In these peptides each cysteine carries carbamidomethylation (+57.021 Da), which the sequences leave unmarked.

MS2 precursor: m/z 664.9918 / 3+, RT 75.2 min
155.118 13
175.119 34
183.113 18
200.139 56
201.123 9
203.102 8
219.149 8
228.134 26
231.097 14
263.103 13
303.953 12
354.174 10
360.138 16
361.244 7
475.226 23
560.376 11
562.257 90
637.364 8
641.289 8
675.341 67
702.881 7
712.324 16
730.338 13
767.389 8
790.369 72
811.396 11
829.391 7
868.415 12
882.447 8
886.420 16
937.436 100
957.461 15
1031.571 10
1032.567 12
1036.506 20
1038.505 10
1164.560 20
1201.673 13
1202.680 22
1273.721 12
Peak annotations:
- y1 +R, 175.119
- y4 +NAD, 475.226
- y5 +S, 562.257
- y6 +I, 675.341
- y7 +D, 790.369
- y8 +F, 937.436
- y9 +V, 1036.506
- y11 +GA, 1164.560
- y16++, 811.396
- b9, 730.338
- b11 +VG, 886.420
- b12 +A, 957.461
- b5-H2O, 354.174
- b8-H2O, 641.289
- b9-H2O, 712.324
- b11-H2O, 868.415
- internal-IS-H2O, 183.113
- internal-IS, 201.123
- internal-FD, 263.103
Peptide: GTGGVDTAAVGAVFDISNADR, probability 0.99
Modified residues: none
Monoisotopic mass: 1991.9548 Da
Bonds covered: 11 of 20
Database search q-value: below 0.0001
Organism: Mus musculus
Order not shown by the fragments: G1-V5, D6-A9, N18-D20
Probably mixed in: NLTEEMAGLDENIAKLTK (3+, m/z 664.01): b2 228.134, y3 361.244, y5 560.376, y9 1031.571, y11 1201.673

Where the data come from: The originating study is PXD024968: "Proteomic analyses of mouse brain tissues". The biological source of the sample is Mus musculus. The protease here was trypsin. Instrument used: Q Exactive HF. Fragmentation used: HCD.